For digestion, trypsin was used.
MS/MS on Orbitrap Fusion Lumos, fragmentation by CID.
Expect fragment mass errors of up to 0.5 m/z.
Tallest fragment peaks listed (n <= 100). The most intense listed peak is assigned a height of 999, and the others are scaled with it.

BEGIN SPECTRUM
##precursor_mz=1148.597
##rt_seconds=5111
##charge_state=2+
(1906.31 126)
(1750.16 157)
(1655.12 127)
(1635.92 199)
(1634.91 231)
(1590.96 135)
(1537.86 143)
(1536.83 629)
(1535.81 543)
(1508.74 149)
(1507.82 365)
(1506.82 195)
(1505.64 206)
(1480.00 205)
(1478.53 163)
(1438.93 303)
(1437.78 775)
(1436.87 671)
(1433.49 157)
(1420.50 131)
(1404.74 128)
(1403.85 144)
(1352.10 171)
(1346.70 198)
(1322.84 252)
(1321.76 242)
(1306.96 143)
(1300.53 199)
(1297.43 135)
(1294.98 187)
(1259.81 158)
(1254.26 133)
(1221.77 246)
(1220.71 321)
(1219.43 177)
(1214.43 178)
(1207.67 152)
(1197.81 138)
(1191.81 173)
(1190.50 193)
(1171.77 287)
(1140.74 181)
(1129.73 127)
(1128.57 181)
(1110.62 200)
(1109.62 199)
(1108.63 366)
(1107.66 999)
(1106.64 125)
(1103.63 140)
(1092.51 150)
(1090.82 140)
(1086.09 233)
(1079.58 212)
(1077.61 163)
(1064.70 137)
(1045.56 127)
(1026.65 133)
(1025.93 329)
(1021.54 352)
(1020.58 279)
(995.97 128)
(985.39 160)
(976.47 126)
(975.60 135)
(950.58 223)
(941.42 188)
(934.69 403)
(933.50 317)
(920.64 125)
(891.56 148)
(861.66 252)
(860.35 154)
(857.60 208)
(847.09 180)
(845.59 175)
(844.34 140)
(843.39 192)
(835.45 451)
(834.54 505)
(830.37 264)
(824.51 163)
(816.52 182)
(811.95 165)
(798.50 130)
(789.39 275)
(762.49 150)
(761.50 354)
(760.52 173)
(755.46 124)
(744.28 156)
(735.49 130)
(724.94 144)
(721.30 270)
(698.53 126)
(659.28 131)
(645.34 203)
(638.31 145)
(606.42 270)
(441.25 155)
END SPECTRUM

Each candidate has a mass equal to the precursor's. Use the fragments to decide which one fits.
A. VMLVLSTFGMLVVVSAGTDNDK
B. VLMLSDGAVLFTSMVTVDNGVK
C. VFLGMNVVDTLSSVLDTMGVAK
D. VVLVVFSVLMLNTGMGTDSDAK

VFLGMNVVDTLSSVLDTMGVAK, listed as C.

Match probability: 0.99
Ion assignments: y6 606.42, b6-17 645.34, y7 721.30, b7 761.50, b7 M+1 762.49, y8-18 816.52, y8 834.54, y9 933.50, b9 975.60, y10 1020.58, y20^2+ 1025.93, y11 1107.66, y11 M+1 1108.63, b11-18 1171.77, y12 1220.71, y12 M+1 1221.77, y13 1321.76, y13 M+1 1322.84, b13-17 1346.70, y14 1436.87, y15 1535.81, y15 M+1 1536.83, y16 1634.91, y16 M+1 1635.92